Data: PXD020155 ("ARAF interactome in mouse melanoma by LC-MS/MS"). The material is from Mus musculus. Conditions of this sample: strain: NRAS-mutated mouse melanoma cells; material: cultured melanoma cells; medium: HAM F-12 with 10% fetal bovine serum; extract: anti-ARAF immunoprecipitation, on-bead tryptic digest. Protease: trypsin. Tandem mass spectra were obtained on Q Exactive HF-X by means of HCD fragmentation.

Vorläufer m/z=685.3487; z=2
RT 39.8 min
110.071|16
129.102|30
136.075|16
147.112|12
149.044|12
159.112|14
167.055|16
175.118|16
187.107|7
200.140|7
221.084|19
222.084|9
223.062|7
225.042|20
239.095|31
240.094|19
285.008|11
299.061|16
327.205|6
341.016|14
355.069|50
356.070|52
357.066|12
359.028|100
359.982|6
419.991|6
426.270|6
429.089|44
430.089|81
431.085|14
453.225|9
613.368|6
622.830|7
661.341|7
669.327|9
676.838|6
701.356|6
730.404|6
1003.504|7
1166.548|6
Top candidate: SVYYRVYYTR 0.90
Modified residues: none | Molecular formula: C65H92N16O17 | Calculated mass: 1368.6826 Da | Precursor mass error: +0.2 ppm | Residues the ladder does not order: S1-V2, Y3-R5, V6-T9
Identified fragments: imm. Y at 136.075, a2 at 159.112, y1 at 175.118, b2 at 187.107, b5 at 669.327, precursor-17^2 at 676.838, y5 at 701.356, y7-17 at 1003.504, y8-17 at 1166.548